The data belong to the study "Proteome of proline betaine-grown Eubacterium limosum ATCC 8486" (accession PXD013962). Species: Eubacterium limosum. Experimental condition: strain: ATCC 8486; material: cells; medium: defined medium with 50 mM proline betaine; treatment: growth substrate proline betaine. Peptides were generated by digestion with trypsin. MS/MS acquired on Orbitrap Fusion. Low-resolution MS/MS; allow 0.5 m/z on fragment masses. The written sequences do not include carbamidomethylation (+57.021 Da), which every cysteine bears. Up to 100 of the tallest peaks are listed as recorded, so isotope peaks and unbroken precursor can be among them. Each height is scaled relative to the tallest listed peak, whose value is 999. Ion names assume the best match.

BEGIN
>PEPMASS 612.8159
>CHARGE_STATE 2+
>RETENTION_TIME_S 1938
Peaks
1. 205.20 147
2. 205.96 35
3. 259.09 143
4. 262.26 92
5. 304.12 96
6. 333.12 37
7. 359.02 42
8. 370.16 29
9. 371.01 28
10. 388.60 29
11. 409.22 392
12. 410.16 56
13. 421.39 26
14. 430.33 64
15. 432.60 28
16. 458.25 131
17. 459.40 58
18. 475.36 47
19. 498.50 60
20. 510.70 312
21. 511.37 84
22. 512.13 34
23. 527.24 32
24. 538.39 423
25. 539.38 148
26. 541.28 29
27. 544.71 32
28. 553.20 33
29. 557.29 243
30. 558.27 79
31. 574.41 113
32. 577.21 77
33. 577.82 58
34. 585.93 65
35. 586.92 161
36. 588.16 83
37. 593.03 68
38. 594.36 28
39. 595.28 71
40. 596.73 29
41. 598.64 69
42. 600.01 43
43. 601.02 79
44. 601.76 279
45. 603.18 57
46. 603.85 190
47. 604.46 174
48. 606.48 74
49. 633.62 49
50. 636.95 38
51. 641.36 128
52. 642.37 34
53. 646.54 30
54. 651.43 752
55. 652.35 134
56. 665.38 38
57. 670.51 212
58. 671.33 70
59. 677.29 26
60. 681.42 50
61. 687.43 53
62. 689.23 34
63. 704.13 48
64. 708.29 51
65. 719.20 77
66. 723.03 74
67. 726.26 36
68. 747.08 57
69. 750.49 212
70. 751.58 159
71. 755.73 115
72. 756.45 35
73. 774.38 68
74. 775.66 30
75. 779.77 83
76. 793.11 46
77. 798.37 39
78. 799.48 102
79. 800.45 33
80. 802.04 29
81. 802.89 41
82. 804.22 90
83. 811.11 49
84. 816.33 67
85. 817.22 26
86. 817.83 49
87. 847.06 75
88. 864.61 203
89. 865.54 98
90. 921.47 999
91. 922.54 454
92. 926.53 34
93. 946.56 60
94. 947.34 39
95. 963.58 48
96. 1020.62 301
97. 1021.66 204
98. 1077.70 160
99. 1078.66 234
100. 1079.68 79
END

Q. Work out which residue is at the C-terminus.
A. Lysine (K).

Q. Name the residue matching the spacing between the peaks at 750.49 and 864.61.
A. With a residue mass of 114.04, asparagine (N) matches the gap of 114.12.

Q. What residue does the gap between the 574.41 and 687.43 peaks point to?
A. A gap of 113.02 fits leucine or isoleucine (L/I), residue mass 113.08.

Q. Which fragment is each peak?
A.
y(2)+	262.26
y(3)+	409.22
y(4)+	538.39
y(5)+	651.43
y(6)+	750.49
y(7)+	864.61
y(8)+	921.47
y(9)+	1020.62
y(9)++	510.70
y(10)+	1077.70
b(2)+	205.20
b(3)+	304.12
b(5)+	475.36
b(6)+	574.41
b(7)+	687.43
b(9)+	963.58
b(10)+	1078.66
b(5)-NH3+	458.25
b(6)-NH3+	557.29
b(7)-NH3+	670.51
b(8)-NH3+	799.48
b(9)-NH3+	946.56
precursor-H2O++	603.85
y(3)+ 13C	410.16
b(6)-NH3+ 13C	558.27
y(5)+ 13C	652.35
b(7)-NH3+ 13C	671.33
b(8)-NH3+ 13C	800.45
y(7)+ 13C	865.54
y(8)+ 13C	922.54
y(9)+ 13C	1021.66
b(10)+ 13C	1079.68

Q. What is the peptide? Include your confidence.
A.
1) FGVGNVLEFDK (confidence 0.99)